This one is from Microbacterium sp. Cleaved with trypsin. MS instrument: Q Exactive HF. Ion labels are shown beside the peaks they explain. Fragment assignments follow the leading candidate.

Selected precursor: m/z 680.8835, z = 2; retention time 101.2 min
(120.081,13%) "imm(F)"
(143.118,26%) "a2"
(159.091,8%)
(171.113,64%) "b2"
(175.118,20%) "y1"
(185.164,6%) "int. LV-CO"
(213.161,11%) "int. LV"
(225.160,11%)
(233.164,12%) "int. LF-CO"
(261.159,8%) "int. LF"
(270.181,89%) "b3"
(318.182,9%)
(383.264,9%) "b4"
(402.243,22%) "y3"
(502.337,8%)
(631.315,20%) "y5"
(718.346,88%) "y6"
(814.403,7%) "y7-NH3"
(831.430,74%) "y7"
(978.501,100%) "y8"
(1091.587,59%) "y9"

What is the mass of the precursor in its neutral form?
With 1.00728 as the proton mass, (m/z − 1.00728) × 2 = 1359.752 Da.

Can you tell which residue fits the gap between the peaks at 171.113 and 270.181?
The difference is 99.068, which corresponds to valine (V), residue mass 99.068.

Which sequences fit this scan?
GLVLFLSNDNLR
Certainty: probable
Next best: GLVLFISNDNLR (outside chance)

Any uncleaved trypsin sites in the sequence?
Zero.

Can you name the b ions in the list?
b2, b3 and b4.

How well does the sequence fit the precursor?
The mass error is +1.0 ppm, as the calculated m/z is 680.8828.